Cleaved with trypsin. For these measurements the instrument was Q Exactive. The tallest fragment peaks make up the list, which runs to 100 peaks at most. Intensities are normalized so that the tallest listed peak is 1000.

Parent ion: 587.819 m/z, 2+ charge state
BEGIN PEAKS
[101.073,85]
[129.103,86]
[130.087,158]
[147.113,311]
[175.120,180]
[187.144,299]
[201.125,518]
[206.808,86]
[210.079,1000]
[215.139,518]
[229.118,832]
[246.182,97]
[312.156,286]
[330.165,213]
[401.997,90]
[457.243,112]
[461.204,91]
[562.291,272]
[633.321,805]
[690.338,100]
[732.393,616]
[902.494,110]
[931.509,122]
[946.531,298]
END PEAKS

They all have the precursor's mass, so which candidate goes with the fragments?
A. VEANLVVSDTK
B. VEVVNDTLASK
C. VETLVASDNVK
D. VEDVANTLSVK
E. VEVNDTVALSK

C, peptide VETLVASDNVK.

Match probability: 99%
Ions assigned:
129.103  y1-H2O
130.087  y1-NH3
147.113  y1
187.144  internal TL-CO
201.125  a2
215.139  internal TL
229.118  b2
246.182  y2
312.156  b3-H2O
330.165  b3
457.243  y4-H2O
562.291  y5
633.321  y6
732.393  y7
946.531  y9